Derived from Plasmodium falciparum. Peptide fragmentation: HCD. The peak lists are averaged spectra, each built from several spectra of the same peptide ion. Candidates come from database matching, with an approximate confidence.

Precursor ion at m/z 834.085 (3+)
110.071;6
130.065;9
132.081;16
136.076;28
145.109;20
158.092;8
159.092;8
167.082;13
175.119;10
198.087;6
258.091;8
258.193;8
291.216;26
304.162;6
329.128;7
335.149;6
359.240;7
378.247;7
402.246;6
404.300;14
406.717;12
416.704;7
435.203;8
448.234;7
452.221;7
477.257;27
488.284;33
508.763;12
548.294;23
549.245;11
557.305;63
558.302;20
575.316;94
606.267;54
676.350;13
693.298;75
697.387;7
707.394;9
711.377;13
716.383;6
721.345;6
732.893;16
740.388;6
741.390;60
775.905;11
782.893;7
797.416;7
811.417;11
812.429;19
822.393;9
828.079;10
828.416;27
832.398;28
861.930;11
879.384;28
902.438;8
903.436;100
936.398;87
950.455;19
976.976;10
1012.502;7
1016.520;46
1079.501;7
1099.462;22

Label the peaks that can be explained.
y1 175.119, y2 335.149, y3 448.234, y5 721.345, y6 822.393, y8 950.455, y9 1079.501, y10++ 676.350, y11++ 732.893, y12++ 797.416, y13++ 861.930, y15++ 976.976, y16++ 1012.502, b3 477.257, b4 548.294, b10++ 711.377, b11++ 775.905, b12++ 811.417, y1-NH3 158.092, prec-H2O+++ 828.079, prec-NH3+++ 828.416, whole tag 145.109

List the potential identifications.
(+144.10)-FANATEEELK(+144.10)EAGTC(+57.02)IIC(+57.02)R (99%)

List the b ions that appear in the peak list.
b3, b4, b10, b11 and b12.

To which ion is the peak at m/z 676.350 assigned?
m/z 676.350 represents y10++, namely the last 10 residues (KEAGTCIICR), charge 2+.